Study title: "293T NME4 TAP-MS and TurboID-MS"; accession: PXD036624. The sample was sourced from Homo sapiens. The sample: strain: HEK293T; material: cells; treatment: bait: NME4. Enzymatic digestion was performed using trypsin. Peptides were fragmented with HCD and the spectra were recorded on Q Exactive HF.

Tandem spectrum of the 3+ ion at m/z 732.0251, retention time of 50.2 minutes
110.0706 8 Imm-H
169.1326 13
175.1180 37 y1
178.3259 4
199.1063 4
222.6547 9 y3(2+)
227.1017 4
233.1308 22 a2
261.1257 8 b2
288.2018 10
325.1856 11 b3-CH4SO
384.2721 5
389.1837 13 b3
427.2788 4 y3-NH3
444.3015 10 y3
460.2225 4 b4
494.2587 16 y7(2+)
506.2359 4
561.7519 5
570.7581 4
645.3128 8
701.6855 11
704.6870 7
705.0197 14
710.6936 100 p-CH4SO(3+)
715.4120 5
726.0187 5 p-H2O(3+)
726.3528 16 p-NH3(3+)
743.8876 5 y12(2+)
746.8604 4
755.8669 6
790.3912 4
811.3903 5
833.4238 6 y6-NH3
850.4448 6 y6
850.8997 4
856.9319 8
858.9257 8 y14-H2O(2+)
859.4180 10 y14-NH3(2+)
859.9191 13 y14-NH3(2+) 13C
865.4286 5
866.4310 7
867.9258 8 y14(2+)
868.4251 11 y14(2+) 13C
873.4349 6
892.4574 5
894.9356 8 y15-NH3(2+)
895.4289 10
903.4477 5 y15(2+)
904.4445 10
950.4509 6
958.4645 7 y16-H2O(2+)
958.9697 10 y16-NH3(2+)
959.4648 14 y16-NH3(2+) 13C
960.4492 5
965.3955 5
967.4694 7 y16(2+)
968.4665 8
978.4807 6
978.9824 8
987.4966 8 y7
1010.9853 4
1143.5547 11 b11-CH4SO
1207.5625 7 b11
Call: M(+15.99)LQAPESVLAEHYQDLRR + a sodium ion in place of a proton (+21.982 Da) (site open) - uncertain